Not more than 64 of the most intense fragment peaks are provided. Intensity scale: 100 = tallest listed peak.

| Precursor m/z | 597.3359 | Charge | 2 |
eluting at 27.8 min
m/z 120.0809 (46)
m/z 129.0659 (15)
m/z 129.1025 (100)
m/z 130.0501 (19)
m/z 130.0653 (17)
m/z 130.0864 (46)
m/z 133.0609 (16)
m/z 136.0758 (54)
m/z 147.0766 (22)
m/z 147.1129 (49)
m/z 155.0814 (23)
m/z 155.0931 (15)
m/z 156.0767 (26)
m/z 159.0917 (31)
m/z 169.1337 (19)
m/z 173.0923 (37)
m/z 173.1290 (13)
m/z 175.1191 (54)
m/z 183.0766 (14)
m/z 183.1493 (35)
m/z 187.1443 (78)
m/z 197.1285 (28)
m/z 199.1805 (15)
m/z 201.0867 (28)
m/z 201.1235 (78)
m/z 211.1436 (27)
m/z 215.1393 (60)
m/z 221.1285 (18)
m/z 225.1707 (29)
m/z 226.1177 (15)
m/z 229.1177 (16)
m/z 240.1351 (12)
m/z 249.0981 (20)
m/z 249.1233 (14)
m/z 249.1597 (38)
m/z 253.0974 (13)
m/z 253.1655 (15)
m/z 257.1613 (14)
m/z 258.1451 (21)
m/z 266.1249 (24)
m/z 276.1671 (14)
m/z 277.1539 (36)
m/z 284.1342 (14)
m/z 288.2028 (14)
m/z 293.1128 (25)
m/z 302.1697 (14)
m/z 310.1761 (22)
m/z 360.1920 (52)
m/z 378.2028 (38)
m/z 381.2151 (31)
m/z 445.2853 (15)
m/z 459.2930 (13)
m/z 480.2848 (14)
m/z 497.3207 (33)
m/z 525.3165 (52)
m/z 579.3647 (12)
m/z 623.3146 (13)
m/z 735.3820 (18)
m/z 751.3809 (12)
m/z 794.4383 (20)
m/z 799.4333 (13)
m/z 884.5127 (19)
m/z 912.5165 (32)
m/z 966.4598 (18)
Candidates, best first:
  HQQLLDLAQK, possible, 55%
  none of these, possible, 45%
Measured neutral mass: 1192.657 Da
Interpreted peaks: y1 +K (147.1129), y4 +LAQ (459.2930), b2 +HQ (266.1249), b6 (735.3820), y1-H2O (129.1025), y1-NH3 (130.0864), y2-H2O (257.1613), y2-NH3 (258.1451), b2-NH3 (249.0981), b5-NH3++ (302.1697)

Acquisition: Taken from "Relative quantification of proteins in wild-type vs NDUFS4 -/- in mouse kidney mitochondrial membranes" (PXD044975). The sample was sourced from Mus musculus. Kidney mitochondrial membranes (20 µg) digested with trypsin in 0.5% deoxycholate for 48 h; deoxycholate removed by ethyl acetate extraction; nano C18 reverse-phase LC, 84 min gradient; Q Exactive Plus, HCD top-10 DDA, label-free. Sample details: material: kidney mitochondrial membranes; genotype: Ndufs4 knockout (-/-); health: Leigh syndrome model; time: age 4-5 weeks. Proteins were proteolysed with trypsin. The data were collected using HCD fragmentation.